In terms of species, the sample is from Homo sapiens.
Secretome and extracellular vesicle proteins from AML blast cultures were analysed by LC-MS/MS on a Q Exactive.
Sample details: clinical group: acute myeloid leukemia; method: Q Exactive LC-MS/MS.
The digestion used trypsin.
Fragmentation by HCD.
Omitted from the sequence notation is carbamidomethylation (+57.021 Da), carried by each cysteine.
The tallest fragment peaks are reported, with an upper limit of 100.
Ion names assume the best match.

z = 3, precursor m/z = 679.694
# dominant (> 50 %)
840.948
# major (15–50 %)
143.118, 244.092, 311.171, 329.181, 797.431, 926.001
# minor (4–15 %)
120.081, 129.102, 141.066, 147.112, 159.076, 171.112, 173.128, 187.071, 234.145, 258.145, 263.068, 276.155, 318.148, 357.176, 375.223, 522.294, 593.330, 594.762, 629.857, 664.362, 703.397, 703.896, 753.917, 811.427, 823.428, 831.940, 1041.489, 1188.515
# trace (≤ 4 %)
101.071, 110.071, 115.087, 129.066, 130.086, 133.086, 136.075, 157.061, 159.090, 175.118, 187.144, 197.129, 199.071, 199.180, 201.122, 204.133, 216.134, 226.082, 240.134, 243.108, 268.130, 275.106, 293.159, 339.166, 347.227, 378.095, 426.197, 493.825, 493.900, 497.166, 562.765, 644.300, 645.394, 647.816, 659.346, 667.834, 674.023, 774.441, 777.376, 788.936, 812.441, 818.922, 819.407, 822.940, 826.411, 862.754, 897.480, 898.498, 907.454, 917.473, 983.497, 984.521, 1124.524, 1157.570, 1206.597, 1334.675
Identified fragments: 147.11 -> y1, 234.15 -> y2, 347.23 -> y3, 645.39 -> y6, 774.44 -> y7, 629.86 -> y11(2+), 703.40 -> y12(2+), 753.92 -> y13(2+), 797.43 -> y14(2+), 840.95 -> y15(2+), 926.00 -> y17(2+), 187.07 -> b2, 244.09 -> b3, 357.18 -> b4, 129.10 -> y1-18, 130.09 -> y1-17, 216.13 -> y2-18, 831.94 -> y15-18(2+), 226.08 -> b3-18, 339.17 -> b4-18, 426.20 -> b5-18, 159.08 -> a2, 329.18 -> a4, 143.12 -> int. GI-28, 171.11 -> int. GI, 173.13 -> int. IS-28, 201.12 -> int. IS, 240.13 -> int. GIS-18, 258.15 -> int. GIS, 101.07 -> immonium Q, 120.08 -> immonium F, 703.90 -> y12(2+) 13C
Proposed sequence: ADGISSTFSQRIEGLQISK
Conf.: 99%
Other possibilities: none close
Share of listed intensity explained: 63% | Bonds covered: 12 of 18 | Source protein: Integrin alpha-4 (ITGA4, P13612) | Residues: 407-425 | Taxon: Homo sapiens | Observed mass: 2036.060 Da